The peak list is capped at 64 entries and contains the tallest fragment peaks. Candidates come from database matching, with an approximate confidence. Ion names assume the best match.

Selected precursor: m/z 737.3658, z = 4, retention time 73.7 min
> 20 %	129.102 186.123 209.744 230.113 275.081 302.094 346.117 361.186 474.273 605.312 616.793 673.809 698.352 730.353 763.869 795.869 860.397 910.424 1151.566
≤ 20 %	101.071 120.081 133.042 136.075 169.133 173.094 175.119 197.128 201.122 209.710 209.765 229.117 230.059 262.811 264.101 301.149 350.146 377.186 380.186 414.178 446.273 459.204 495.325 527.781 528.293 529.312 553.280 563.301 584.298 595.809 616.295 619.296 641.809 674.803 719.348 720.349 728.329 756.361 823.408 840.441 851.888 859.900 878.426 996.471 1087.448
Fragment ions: 175.119 y1 +R, 529.312 y4 +RPT, 616.295 y10++, 673.809 y11++ +D, 730.353 y12++ +L, 795.869 y13++ +M, 859.900 y14++ +Q, 910.424 y15++ +T, 996.471 y17++ +TA, 275.081 b2 +C(+57.02)N, 346.117 b3 +A, 459.204 b4 +I, 840.441 b8, 527.781 b10++ +IT, 563.301 b11++ +A, 584.298 y10-CH4SO++, 641.809 y11-CH4SO++, 698.352 y12-CH4SO++, 763.869 y13-CH4SO++, 878.426 y15-CH4SO++, 823.408 b8-NH3, 605.312 b12-NH3++, 133.042 a1, 169.133 PV-CO internal, 173.094 TA internal, 186.123 GK internal, 197.128 PV internal, 201.122 LD-CO internal, 229.117 LD internal, 230.113 TQ internal, 301.149 ATQ internal, 101.071 Imm-Q, 616.793 y10++ isotope, 860.397 y14++ isotope
Possible peptides:
- C(+57.02)NAIGKPVITATQMLDSM(+15.99)QENPRPTR selected as M+2 0.99
Mods: carbamidomethylation on C1 and oxidation on M18; Explained intensity: 64%; Bonds covered: 14 of 25; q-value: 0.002; Protein match: Pyruvate kinase (BSQ49_06445, A0A3Q8CXL4); Residues: 268-293; Taxon: Liquorilactobacillus hordei; Precursor neutral mass: 2945.434 Da (M+2 peak); Order taken from the database: C1-N2, G5-V8, S17-P22, R23-T25

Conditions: The digestion used trypsin. Fragmentation by HCD; spectra measured on Q Exactive HF.